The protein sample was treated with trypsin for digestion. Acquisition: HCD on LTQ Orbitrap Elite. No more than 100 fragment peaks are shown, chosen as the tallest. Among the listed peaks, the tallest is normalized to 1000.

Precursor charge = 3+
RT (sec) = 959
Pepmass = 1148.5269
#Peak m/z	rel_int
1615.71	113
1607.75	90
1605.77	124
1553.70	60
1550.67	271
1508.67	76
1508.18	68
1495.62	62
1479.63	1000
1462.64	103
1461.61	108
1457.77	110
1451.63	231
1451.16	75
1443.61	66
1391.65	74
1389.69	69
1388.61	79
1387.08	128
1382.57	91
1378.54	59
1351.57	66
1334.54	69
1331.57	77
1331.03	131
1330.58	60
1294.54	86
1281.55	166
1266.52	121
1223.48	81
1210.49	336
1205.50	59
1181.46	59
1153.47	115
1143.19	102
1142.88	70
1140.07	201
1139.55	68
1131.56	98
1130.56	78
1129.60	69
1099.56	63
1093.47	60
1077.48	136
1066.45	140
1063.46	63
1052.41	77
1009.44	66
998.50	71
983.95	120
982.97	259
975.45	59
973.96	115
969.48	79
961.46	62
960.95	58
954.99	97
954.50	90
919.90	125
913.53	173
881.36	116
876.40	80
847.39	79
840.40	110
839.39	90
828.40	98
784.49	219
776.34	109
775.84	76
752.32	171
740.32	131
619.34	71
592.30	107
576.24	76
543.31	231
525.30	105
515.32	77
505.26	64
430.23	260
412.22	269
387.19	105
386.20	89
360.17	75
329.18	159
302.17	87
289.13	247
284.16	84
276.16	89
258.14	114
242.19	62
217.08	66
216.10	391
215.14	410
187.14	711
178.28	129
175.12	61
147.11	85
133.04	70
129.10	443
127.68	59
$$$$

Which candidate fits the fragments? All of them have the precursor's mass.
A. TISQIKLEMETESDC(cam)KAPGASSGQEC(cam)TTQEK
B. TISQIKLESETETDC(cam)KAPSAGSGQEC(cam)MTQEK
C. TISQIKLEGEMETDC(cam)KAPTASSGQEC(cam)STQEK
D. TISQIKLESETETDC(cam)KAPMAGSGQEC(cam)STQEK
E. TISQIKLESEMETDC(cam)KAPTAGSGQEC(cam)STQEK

Option E.

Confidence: 0.99
Peak annotations: 147.11 -> y1 | 276.16 -> y2 | 505.26 -> y4 | 592.30 -> y5 | 752.32 -> y6 | 881.36 -> y7 | 1066.45 -> y9 | 1153.47 -> y10 | 1210.49 -> y11 | 1281.55 -> y12 | 1479.63 -> y14 | 740.32 -> y14 2+ | 1550.67 -> y15 | 775.84 -> y15 2+ | 919.90 -> y17 2+ | 1387.08 -> y25 2+ | 215.14 -> b2 | 302.17 -> b3 | 430.23 -> b4 | 543.31 -> b5 | 784.49 -> b7 | 913.53 -> b8 | 1129.60 -> b10 | 1389.69 -> b12 | 1605.77 -> b14 | 982.97 -> b17 2+ | 129.10 -> y1-H2O | 258.14 -> y2-H2O | 386.20 -> y3-H2O | 387.19 -> y3-NH3 | 284.16 -> b3-H2O | 412.22 -> b4-H2O | 525.30 -> b5-H2O | 973.96 -> b17-H2O 2+ | 187.14 -> a2 | 515.32 -> a5 | 216.10 -> int(SQ) | 217.08 -> int(ES) | 242.19 -> int(IK) | 289.13 -> int(C(cam)K) | 329.18 -> int(ISQ) | 360.17 -> int(C(cam)KA) | 133.04 -> imm. C(cam) | 776.34 -> y15 2+ M+1